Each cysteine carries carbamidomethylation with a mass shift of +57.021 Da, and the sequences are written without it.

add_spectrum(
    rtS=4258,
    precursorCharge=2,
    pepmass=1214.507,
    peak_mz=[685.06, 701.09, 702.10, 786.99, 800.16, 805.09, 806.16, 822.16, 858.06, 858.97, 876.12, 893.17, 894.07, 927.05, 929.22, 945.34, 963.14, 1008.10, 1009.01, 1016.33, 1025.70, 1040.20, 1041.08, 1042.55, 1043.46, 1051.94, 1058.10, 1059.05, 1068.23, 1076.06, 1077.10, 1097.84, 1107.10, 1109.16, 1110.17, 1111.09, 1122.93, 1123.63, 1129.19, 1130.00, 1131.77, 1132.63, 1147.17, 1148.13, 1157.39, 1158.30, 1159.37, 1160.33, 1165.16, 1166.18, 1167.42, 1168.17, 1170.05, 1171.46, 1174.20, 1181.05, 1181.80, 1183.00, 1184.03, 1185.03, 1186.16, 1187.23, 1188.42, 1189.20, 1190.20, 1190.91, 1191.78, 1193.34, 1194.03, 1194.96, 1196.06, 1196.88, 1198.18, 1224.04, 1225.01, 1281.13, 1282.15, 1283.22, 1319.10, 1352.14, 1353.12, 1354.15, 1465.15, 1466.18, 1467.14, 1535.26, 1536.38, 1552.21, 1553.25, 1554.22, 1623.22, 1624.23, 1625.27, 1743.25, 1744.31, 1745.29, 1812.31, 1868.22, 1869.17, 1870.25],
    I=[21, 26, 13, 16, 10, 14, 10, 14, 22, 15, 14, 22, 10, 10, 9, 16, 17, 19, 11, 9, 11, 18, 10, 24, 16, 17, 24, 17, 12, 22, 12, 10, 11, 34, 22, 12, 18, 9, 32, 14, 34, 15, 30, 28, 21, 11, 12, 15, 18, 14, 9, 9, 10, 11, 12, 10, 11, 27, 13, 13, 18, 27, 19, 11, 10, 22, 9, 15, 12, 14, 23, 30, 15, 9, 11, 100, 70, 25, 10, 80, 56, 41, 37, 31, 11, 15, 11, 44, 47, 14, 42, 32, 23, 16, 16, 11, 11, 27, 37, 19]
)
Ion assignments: 1281.13 = y11, 1352.14 = y12, 1282.15 = y11 isotope, 1353.12 = y12 isotope, 1553.25 = y14 isotope, 1552.21 = y14, 1623.22 = y15, 1465.15 = y13, 1131.77 = b22^2, 1109.16 = y9, 1129.19 = b12-18, 1624.23 = y15 isotope, 1466.18 = y13 isotope, 1147.17 = b12, 1058.10 = b11-18, 1110.17 = y9 isotope, 893.17 = y7, 1076.06 = b11, 858.06 = b9-18, 685.06 = y5, 1008.10 = y8, 1186.16 = b13-18, 963.14 = b10, 1059.05 = b11-18 isotope, 1743.25 = b18, 1744.31 = b18 isotope, 786.99 = b8-18, 858.97 = b9-18 isotope, 1535.26 = b16, 822.16 = y6, 876.12 = b9, 1130.00 = b12-18 isotope, 805.09 = b8, 1077.10 = b11 isotope, 1536.38 = b16 isotope, 1009.01 = y8 isotope, 1319.10 = b14, 894.07 = y7 isotope, 1224.04 = y10
Candidate peptides:
1. SEDEVGGMASLAGDTDAHPYVCF	99%
Theoretical neutral mass: 2426.9995 Da | Cleavages seen: 12 of 22 | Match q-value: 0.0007 | Order taken from the database: S1-M8, P19-C22

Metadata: The peptides result from digestion with trypsin. The experiment used CID for fragmentation. MS2 resolution: low (0.5 m/z tolerance).